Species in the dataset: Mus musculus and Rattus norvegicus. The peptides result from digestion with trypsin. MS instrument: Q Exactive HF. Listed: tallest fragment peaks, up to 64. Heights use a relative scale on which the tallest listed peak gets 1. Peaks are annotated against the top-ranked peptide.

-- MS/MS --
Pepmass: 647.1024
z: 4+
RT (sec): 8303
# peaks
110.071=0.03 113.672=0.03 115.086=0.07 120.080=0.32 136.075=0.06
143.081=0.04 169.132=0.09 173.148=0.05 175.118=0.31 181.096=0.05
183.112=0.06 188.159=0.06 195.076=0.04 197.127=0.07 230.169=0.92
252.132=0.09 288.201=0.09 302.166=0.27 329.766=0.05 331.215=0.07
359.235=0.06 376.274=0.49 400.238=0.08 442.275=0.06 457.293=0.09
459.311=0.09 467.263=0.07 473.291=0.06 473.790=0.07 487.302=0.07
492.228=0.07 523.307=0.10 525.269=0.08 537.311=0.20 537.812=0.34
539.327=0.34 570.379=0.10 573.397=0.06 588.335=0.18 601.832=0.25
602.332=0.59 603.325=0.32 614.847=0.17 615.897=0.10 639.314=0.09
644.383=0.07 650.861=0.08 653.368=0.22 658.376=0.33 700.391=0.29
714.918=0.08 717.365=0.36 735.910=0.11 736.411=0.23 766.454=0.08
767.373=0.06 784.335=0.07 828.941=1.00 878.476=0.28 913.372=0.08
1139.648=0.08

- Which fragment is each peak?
  115.086,int. AA-CO
143.081,int. AA
169.132,int. PV-CO
175.118,y1
197.127,int. PV
230.169,whole tag
288.201,y2
302.166,y5++
331.215,a1
359.235,y3
442.275,y4-CH4SO
459.311,int. TK(+229.16)
473.291,b5++
473.790,b5++ isotope
487.302,int. K(+229.16)E
537.812,b6++
539.327,y5-CH4SO
602.332,b7++
603.325,y5
650.861,b8++
653.368,y6-CH4SO
700.391,b9++
717.365,y6
735.910,b10++
766.454,y7-CH4SO
828.941,b12++
878.476,b13++

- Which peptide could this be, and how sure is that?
  (+229.16)-EAGTK(+229.16)EEPVAADVINPM(+15.99)ALR
Conf.: near certain

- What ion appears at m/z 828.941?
  That peak, m/z 828.941, is b12++: the first 12 residues (EAGTKEEPVAAD), charge 2+.

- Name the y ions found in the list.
  y1, y2, y3, y5 and y6.

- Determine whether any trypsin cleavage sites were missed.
  The missed-cleavage count is 1, with no cut after K5.

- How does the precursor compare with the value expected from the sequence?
  Error in ppm: -5.1 (calculated m/z 647.1057).